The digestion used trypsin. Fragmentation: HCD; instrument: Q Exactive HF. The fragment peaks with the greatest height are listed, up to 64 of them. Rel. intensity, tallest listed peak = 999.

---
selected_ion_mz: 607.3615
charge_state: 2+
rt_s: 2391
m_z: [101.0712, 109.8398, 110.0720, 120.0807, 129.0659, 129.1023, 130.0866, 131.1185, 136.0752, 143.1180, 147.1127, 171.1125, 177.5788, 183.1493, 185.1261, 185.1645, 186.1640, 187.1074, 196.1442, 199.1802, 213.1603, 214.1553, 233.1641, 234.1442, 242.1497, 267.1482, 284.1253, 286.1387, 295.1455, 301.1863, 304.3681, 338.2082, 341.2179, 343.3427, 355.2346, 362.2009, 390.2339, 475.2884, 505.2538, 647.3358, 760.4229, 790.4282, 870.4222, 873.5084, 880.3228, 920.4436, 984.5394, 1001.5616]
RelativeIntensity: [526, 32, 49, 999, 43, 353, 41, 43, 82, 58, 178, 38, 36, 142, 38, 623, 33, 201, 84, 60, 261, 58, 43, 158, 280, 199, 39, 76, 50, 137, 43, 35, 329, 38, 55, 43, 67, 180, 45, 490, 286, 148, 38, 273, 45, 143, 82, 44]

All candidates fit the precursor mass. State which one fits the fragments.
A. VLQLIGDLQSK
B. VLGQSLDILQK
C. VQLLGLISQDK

A, that is, VLQLIGDLQSK. The matched b and y ions number 10 for A, 3 for B and 4 for C.

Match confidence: 0.99
Annotation: y1 147.1127 | y2 234.1442 | y3 362.2009 | y4 475.2884 | y6 647.3358 | y7 760.4229 | y8 873.5084 | y9 1001.5616 | b2 213.1603 | b3 341.2179 | y1-H2O 129.1023 | y1-NH3 130.0866 | y9-NH3 984.5394 | a2 185.1645 | int IG-CO 143.1180 | int IG 171.1125 | int LQ-CO 214.1553 | int LQ 242.1497 | int IGD 286.1387 | int LQL 355.2346 | immonium Q 101.0712